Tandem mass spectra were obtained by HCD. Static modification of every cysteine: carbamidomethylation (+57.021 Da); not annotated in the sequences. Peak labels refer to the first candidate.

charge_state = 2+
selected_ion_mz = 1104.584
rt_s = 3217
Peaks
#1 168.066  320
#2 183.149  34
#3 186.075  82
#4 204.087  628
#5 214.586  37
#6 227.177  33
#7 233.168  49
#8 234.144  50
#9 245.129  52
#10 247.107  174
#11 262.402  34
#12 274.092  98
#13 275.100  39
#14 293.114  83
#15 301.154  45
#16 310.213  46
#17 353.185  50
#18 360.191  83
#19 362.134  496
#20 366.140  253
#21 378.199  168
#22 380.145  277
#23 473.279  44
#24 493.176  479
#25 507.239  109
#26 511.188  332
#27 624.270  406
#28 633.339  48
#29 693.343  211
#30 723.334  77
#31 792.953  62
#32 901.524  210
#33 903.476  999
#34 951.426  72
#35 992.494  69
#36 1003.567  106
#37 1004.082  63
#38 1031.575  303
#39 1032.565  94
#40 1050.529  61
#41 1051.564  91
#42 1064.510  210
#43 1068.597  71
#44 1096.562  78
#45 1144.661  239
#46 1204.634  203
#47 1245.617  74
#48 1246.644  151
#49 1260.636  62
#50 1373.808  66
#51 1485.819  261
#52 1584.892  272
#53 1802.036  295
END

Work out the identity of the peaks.
internal LL 227.177 | y2+ 234.144 | b2-H2O+ 275.100 | b2+ 293.114 | y4-H2O+ 360.191 | b3-H2O+ 362.134 | y4+ 378.199 | b3+ 380.145 | b4-H2O+ 493.176 | y5+ 507.239 | b4+ 511.188 | b5+ 624.270 | y7+ 693.343 | b6+ 723.334 | y15++ 792.953 | y9+ 903.476 | b8+ 951.426 | y10+ 1031.575 | b9+ 1064.510 | y11+ 1144.661 | y14+ 1485.819 | y15+ 1584.892

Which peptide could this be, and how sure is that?
[+42.0106]-SYSMIVNNLLKPISVEGSSK, probability 99%

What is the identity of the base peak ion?
The identity of the m/z 903.476 peak is y9+: the last 9 residues (PISVEGSSK), charge 1+.

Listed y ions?
y2, y4, y5, y7, y9, y10, y11, y14 and y15.

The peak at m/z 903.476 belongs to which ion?
At m/z 903.476 the ion is y9+, which denotes the last 9 residues (PISVEGSSK), charge 1+.